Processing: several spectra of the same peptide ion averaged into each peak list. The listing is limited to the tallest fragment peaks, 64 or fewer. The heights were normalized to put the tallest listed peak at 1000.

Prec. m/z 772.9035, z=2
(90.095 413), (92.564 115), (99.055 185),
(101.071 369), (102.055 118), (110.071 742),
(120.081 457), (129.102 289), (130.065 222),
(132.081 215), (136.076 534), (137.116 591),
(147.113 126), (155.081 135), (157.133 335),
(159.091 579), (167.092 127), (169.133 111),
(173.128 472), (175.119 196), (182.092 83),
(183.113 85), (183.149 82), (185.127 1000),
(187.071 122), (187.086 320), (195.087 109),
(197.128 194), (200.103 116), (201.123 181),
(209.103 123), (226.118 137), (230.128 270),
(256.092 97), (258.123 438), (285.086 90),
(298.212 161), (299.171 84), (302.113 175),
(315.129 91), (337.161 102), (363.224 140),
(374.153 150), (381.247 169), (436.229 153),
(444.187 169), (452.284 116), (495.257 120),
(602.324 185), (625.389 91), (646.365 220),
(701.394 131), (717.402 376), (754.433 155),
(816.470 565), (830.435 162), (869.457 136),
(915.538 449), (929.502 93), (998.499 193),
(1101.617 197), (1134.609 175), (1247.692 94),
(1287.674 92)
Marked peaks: 110.07 = H immonium, 159.09 = W immonium, 185.13 = y1, 230.13 = a2, 258.12 = b2, 337.16 = int(AGHA), 381.25 = y3, 444.19 = b4, 452.28 = y4, 646.37 = y6, 717.40 = y7, 816.47 = y8, 915.54 = y9, 1101.62 = y10, 1287.67 = y12
Leading candidate: AWDAWVVAGHAPVR[+10.0083]
Chance of being right: 99%
Could also be: none
PTMs: a heavy SILAC label on R14
Formula: C66[13C]6H103N17[15N]4O17
Intensity explained: 37%
Protein: RutC family protein YoaB (yoaB, P0AEB7)
Protein positions: 79-92
Protein's organism: Escherichia coli
Order not shown by the fragments: A1-W2, D3-A4, G9-H10, P12-V13

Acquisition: Sampled organism(s): Escherichia coli. The fragmentation method was HCD.